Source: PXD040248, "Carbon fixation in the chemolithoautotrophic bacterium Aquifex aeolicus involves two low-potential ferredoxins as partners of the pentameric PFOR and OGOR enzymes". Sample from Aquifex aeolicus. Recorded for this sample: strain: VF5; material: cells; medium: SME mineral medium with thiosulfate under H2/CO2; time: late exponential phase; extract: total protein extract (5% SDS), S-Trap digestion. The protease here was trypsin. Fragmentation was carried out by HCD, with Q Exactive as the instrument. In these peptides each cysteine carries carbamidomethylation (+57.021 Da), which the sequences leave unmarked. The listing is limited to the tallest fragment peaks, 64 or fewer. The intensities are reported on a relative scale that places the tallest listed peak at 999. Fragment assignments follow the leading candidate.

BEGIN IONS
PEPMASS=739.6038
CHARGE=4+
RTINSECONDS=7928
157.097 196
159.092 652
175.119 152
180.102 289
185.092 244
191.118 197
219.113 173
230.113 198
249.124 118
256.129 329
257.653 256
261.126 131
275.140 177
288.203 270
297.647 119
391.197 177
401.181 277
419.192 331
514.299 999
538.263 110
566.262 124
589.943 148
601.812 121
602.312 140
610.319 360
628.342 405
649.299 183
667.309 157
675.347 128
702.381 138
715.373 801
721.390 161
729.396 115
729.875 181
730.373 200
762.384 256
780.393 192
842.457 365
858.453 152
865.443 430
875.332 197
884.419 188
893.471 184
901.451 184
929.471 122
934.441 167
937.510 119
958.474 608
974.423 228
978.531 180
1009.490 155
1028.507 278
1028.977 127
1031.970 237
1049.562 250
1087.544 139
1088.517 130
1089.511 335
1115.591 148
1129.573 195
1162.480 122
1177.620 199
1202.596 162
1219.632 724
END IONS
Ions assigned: 175.119 y1 +R, 288.203 y2 +L, 514.299 y4 +PE, 257.653 y4++, 628.342 y5 +N, 715.373 y6 +S, 901.451 y7 +W, 958.474 y8 +G, 1089.511 y9 +M, 1031.970 y17++, 1088.517 y18++ +L, 185.092 b2 +SP, 256.129 b3 +A, 419.192 b4 +Y, 566.262 b5 +F, 667.309 b6 +T, 780.393 b7 +I, 893.471 b8 +L, 884.419 b15++, 589.943 b15+++, 401.181 b4-H2O, 649.299 b6-H2O, 762.384 b7-H2O, 157.097 a2, 391.197 a4, 538.263 a5, 249.124 FT internal, 159.092 immonium W
Possible peptides:
1. SPAYFTILPEMHHNEVMGWSNPELR [99%]
Mods: none
Chemical formula: C133H195N35O38S2
Theoretical neutral mass: 2954.3844 Da
Precursor mass error: +0.6 ppm
Matched intensity: 53%
Backbone bonds with an ion: 16 of 24
Source protein: Bifunctional phosphoglucose/phosphomannose isomerase (aq_750, O66954)
Position in protein: 208-232
Protein's organism: Aquifex aeolicus
Looks chimeric with: TQIGSTINNLQAIYDAQAVAK/3 at m/z 740.39, with 230.113 b2, 702.381 y7, 865.443 y8, 929.471 b9, 978.531 y9, 1049.562 y10, 1177.620 y11